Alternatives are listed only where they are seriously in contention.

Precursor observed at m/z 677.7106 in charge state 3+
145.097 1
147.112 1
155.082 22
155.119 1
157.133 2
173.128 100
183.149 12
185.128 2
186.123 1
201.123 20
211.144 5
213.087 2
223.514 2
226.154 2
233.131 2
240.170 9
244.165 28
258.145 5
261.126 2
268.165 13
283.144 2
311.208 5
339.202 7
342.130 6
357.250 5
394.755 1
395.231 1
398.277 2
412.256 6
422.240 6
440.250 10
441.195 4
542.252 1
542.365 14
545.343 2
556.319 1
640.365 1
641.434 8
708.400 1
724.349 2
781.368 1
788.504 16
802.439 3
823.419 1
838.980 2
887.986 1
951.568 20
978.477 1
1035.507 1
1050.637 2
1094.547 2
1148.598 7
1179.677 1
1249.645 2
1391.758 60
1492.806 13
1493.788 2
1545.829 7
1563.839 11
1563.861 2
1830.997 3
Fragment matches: 147.112: y1 +K; 244.165: y2 +P; 357.250: y3 +L; 542.365: y5 +GK; 641.434: y6 +V; 788.504: y7 +F; 394.755: y7++; 951.568: y8 +Y; 1050.637: y9 +V; 1179.677: y10 +E; 1391.758: y12 +PD; 1492.806: y13 +T; 1563.839: y14 +A; 1830.997: y17 +GPI; 201.123: b2 +TV; 258.145: b3 +G; 640.365: b7; 226.154: y2-H2O; 1545.829: y14-H2O; 173.128: a2; 155.082: int(GP); 157.133: int(IA-CO); 183.149: int(PI-CO); 185.128: int(IA); 186.123: int(GK); 211.144: int(PI); 213.087: int(PD); 268.165: int(GPI); 339.202: int(GPIA); 342.130: int(PDE); 398.277: int(VGKL); 441.195: int(PDEV)
Peptide: TVGPIATPDEVYFVGKLPK [0.99]
Modified residues: none; Formula: C96H151N21O27; Calculated mass: 2030.1088 Da; Precursor mass error: +0.6 ppm; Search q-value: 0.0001; Neutral mass: 2030.110 Da; Residues whose order the peaks leave open: T1-V2, P4-I5, P8-D9, G15-K16

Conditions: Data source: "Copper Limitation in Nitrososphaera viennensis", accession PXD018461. Taxon: Nitrososphaera viennensis EN76. The study examines how the soil ammonia-oxidizing archaeon Nitrososphaera viennensis responds to copper limitation induced by the chelator TETA. Transcriptomics compared copper-limited and copper-replete cultures. Proteomics covered only two copper-limited cultures harvested on day 13, with no control proteomes. The proteins underwent trypsin digestion. These spectra were measured on Q Exactive Plus. Fragment m/z values are singly charged equivalents where a charge could be assigned, and as recorded otherwise.